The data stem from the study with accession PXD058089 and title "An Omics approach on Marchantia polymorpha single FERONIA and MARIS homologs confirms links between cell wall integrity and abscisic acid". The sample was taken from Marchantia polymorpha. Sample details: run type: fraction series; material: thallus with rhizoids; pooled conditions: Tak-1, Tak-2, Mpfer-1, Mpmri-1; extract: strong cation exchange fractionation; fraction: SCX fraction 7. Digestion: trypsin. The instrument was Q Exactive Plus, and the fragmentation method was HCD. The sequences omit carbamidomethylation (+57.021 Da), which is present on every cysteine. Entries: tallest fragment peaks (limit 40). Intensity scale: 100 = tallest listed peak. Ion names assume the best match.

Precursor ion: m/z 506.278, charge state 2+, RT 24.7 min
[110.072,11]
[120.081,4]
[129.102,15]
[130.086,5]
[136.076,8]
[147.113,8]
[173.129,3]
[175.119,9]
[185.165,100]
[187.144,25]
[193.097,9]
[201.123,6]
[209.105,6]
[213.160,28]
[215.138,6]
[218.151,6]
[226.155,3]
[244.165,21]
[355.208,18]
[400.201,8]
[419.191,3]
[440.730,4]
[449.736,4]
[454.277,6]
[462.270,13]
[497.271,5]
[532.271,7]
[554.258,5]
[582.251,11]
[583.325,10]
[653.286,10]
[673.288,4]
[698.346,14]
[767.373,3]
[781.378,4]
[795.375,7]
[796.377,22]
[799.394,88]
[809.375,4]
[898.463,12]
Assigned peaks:
- 147.113: y1
- 218.151: y2
- 355.208: y3
- 454.277: y4
- 583.325: y5
- 698.346: y6
- 799.394: y7
- 400.201: y7^2
- 898.463: y8
- 449.736: y8^2
- 213.160: b2
- 129.102: y1-H2O
- 130.086: y1-NH3
- 201.123: y2-NH3
- 781.378: y7-H2O
- 440.730: y8-H2O^2
- 185.165: a2
- 497.271: prec-H2O^2
- 209.105: HA internal
- 110.072: imm H
Proposed peptides:
  LVTDEVHAK (high, 99%)
Elemental formula: C44H74N12O15
Species: Marchantia polymorpha
Neutral mass: 1010.541 Da